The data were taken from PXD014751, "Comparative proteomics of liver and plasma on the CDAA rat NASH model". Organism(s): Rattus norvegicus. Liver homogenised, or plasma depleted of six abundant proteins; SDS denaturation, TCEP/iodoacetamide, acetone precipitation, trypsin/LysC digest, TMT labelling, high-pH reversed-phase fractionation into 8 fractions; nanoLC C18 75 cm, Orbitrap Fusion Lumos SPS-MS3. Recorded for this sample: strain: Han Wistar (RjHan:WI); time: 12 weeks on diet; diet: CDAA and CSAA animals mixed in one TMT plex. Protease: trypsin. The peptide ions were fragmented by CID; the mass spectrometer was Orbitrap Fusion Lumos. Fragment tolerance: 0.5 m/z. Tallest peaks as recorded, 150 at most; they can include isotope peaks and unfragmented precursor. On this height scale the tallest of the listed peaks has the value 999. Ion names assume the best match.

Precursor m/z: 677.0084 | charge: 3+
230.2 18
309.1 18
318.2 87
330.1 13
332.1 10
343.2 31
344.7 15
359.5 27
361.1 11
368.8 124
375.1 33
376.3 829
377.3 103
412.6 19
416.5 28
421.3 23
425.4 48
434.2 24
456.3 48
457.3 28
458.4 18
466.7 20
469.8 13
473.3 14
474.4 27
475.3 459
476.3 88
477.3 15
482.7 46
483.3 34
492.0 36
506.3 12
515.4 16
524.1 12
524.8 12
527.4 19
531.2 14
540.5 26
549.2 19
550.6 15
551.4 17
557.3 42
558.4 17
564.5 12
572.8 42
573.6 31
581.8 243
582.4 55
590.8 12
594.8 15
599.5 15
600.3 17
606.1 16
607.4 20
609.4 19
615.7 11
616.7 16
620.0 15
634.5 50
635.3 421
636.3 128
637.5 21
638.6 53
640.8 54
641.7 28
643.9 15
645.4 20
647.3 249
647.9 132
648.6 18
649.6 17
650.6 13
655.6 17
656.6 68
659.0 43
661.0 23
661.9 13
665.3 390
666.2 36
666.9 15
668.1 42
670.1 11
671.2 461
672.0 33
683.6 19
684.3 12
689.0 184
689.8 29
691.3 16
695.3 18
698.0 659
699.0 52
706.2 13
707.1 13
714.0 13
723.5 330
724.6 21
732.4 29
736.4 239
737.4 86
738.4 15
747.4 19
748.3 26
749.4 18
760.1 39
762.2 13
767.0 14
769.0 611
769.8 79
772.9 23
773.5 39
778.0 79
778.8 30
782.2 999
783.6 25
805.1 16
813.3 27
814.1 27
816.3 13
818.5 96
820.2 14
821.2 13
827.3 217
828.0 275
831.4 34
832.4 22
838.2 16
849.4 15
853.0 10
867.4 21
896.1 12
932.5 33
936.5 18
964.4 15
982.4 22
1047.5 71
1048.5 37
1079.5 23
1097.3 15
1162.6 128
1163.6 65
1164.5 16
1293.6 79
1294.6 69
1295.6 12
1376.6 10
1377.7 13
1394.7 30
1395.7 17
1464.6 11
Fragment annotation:
ion	m/z
y3^2	318.2
b1	343.2
y4^2	368.8
y1	376.3
y1 M+1	377.3
y5^2	434.2
b2	456.3
b6^2	466.7
y2	475.3
y2 M+1	476.3
b3	557.3
b3 M+1	558.4
b8^2	581.8
y3	635.3
y3 M+1	636.3
b9^2	647.3
prec-18^3	671.2
b10-18^2	689.0
b10^2	698.0
y4	736.4
y4 M+1	737.4
b11-18^2	769.0
b12-18^2	818.5
b12^2	827.3
b5	831.4
b5 M+1	832.4
y5	867.4
b6	932.5
y6	982.4
b7	1047.5
b7 M+1	1048.5
y7-18	1079.5
b8	1162.6
b8 M+1	1163.6
b9	1293.6
b9 M+1	1294.6
b10	1394.7
b10 M+1	1395.7
Rank 1: [TMT6plex]-ILTNC[Carbamidomethyl]TDDMTC[Carbamidomethyl]VK[TMT6plex]
Estimated probability: 99%
Other possibilities: none found
Chemical formula: C78[13C]8H147N19[15N]2O28S3 | Calculated monoisotopic mass: 2028.0096 Da | Error: -3.0 ppm | Intensity explained: 57% | Bonds covered: 11 of 12 | Observed mass: 2028.003 Da